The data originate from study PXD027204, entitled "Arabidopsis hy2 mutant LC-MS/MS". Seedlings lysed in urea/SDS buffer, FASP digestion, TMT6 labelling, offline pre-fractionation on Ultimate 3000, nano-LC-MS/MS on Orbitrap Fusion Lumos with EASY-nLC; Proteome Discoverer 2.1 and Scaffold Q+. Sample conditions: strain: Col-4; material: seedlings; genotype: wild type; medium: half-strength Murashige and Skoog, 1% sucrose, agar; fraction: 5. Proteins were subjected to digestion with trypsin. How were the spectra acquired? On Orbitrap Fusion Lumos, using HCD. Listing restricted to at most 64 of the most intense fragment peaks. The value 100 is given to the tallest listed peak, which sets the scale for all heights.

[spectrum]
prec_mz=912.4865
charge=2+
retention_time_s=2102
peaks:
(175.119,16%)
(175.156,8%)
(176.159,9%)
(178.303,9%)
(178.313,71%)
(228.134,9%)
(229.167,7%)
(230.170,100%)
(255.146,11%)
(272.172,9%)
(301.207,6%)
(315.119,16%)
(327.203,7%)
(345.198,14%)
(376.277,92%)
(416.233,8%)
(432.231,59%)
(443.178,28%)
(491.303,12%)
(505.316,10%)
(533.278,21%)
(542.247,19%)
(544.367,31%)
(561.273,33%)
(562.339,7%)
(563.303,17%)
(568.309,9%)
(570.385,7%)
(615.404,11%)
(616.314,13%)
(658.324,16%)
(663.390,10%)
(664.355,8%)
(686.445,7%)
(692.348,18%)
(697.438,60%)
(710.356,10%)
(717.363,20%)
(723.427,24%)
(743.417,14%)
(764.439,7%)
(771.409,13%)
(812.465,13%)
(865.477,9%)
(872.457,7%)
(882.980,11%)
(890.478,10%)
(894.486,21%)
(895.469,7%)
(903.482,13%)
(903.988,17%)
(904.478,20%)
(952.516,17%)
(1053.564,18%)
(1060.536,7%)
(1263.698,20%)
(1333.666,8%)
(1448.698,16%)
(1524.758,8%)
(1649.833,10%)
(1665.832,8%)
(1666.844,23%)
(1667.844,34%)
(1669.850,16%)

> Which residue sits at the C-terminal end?
K (lysine).

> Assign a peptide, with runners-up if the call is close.
(+229.16)-SDEPITSTTTADK(+229.16)
Confidence: 0.99
Other possibilities: n/a

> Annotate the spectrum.
ion	m/z
y1+	376.28
y2+	491.30
y3+	562.34
y4+	663.39
y5+	764.44
y6+	865.48
y7+	952.52
y8+	1053.56
y10+	1263.70
b2+	432.23
b3+	561.27
b4+	658.32
b5+	771.41
b6+	872.46
b8+	1060.54
b11+	1333.67
b12+	1448.70
a3+	533.28
a5+	743.42
prec-H2O++	903.48
tag ion	230.17
prec-H2O++ isotope	903.99
Likely co-fragmented peptide: (+229.16)-AAEDTPPATASSDSSSTTAAAAPAK(+229.16), charge 3, m/z 912.13; its peaks: y3+ 544.37, y4+ 615.40, b4+ 616.31, y5+ 686.45, b5+ 717.36